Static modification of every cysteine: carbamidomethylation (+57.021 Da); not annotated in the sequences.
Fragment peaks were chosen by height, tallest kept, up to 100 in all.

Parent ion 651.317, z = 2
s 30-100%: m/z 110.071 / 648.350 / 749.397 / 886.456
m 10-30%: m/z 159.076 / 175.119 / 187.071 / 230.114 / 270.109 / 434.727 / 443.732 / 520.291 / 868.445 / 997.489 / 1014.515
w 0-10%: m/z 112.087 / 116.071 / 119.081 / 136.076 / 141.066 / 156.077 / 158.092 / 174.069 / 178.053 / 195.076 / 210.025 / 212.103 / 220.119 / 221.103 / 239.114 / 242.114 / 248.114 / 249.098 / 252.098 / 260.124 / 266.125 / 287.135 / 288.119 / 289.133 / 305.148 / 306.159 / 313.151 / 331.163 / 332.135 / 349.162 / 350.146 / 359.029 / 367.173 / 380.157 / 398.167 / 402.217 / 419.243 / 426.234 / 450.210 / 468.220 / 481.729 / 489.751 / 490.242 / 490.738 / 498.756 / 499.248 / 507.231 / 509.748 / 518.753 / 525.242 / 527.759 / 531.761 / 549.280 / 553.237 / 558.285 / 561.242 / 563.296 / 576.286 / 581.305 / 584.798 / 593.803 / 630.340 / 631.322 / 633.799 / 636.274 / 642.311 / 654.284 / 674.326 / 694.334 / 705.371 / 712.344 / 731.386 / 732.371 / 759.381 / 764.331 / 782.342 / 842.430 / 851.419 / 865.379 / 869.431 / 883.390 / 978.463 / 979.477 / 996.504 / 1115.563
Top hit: DATQHTQTLMR (99%)
Chemical formula: C52H88N18O19S
Theoretical neutral mass: 1300.6194 Da
Matched intensity: 83%
Cleavages seen: 10 of 10
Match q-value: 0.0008
Source protein: Peroxisomal acyl-coenzyme A oxidase 2 (Acox2, Q9QXD1)
Species: Mus musculus
Neutral mass: 1300.619 Da
Order not fixed by the main ion series: none
Peak identities: {"110.071": "Imm-H", "112.087": "Imm-R-NH3", "158.092": "y1-NH3", "159.076": "a2", "175.119": "y1", "187.071": "b2", "212.103": "int TQ-H2O", "221.103": "int HT-H2O", "230.114": "int TQ", "239.114": "int HT", "260.124": "a3", "266.125": "int QH", "270.109": "b3-H2O", "288.119": "b3", "289.133": "y2-NH3", "306.159": "y2", "313.151": "int TQT-H2O", "331.163": "int TQT", "349.162": "int TQH-H2O", "367.173": "int TQH", "398.167": "b4-H2O", "402.217": "y3-NH3", "419.243": "y3", "434.727": "y7-H2O++", "443.732": "y7++", "468.220": "int TQHT", "498.756": "y8-H2O++", "499.248": "y8-NH3++", "520.291": "y4", "525.242": "a5", "549.280": "y9-H2O++", "553.237": "b5", "558.285": "y9++", "584.798": "y10-H2O++", "593.803": "y10++", "630.340": "y5-H2O", "631.322": "y5-NH3", "636.274": "b6-H2O", "642.311": "p-H2O++", "648.350": "y5", "654.284": "b6", "731.386": "y6-H2O", "732.371": "y6-NH3", "749.397": "y6", "764.331": "b7-H2O", "782.342": "b7", "865.379": "b8-H2O", "868.445": "y7-H2O", "869.431": "y7-NH3", "883.390": "b8", "886.456": "y7", "978.463": "b9-H2O", "996.504": "y8-H2O", "997.489": "y8-NH3", "1014.515": "y8", "1115.563": "y9"}

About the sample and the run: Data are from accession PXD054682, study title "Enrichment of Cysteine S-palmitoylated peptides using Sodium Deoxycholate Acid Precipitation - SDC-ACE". Species listed for the study: Acyrthosiphon pisum and Mus musculus. The study introduces SDC-ACE, an enrichment method for S-palmitoylated peptides based on their co-precipitation with sodium deoxycholate under acidic conditions. It is applied to mouse brain, to six mouse tissues compared by TMTpro labelling, and to brains of diabetic db/db mice versus wild type. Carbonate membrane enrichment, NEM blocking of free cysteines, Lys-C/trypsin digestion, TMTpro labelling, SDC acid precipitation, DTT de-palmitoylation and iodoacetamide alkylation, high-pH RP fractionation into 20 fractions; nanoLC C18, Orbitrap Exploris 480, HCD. Sample conditions: material: tissue membrane protein fraction (pooled TMT mix of six tissues); tmt channels: kidney, heart, brain, liver, brown adipose tissue, white adipose tissue (2 replicates each), tissue mixture; extract: SDC-ACE enriched de-palmitoylated peptides; method: TMTpro labelling, high pH RP fractionation, Orbitrap Exploris 480, HCD; fraction: high pH fraction 02. Enzymatic digestion was performed using trypsin. How were the ions fragmented? By HCD.